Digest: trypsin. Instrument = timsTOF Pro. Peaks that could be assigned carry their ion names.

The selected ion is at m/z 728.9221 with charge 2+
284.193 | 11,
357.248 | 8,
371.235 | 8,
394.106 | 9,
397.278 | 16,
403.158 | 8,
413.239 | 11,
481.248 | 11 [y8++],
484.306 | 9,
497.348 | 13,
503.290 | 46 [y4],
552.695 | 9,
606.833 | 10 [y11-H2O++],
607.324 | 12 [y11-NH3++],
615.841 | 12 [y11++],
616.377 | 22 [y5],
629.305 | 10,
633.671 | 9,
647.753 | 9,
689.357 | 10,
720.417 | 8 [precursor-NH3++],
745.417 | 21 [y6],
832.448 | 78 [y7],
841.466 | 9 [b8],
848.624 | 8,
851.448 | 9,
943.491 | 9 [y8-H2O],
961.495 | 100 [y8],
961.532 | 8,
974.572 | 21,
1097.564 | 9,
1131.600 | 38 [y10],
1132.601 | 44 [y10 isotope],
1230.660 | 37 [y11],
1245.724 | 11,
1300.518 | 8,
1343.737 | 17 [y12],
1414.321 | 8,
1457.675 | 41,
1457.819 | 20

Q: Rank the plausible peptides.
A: ILVGLESELTNLR (confidence 99%)

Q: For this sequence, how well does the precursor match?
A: The error is 0.0 ppm relative to the theoretical m/z of 728.9221.